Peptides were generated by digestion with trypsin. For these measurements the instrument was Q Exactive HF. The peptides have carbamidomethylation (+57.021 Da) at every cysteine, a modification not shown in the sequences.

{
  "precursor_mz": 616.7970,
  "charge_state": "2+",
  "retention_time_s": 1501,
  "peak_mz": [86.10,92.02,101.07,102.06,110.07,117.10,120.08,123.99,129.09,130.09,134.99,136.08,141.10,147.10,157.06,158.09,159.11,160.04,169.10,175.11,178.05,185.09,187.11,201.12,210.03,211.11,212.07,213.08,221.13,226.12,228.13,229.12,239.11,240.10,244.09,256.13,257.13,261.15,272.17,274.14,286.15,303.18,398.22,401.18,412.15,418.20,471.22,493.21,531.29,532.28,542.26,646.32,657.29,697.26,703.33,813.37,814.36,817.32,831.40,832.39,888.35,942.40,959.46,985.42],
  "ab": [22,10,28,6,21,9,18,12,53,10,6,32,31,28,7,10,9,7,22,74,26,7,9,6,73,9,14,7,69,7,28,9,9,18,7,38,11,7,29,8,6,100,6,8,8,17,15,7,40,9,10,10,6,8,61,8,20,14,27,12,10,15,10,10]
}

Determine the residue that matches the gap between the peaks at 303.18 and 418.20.
The step is 115.02; aspartate (D) has residue mass 115.03 and matches it.

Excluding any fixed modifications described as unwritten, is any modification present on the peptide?
No modifications to list.

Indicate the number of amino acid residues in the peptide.
A total of 12 residues.

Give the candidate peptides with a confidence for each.
SSVQQGDLDGAR
Confidence in the match: 99%

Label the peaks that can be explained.
86.10 is imm. L/I, 101.07 is imm. Q, 157.06 is b2-H2O, 158.09 is y1-NH3, 256.13 is b3-H2O, 274.14 is b3, 286.15 is y3-NH3, 303.18 is y3, 401.18 is y4-NH3, 418.20 is y4, 471.22 is y9-H2O++, 531.29 is y5, 646.32 is y6, 703.33 is y7, 813.37 is y8-H2O, 814.36 is y8-NH3, 831.40 is y8, 959.46 is y9

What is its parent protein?
Trafficking regulator of GLUT4 1 (Trarg1, Q8C838), residues 129 to 140.

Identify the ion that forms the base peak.
The m/z 303.18 peak is y3, meaning the last 3 residues (GAR), charge 1+.

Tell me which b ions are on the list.
b3.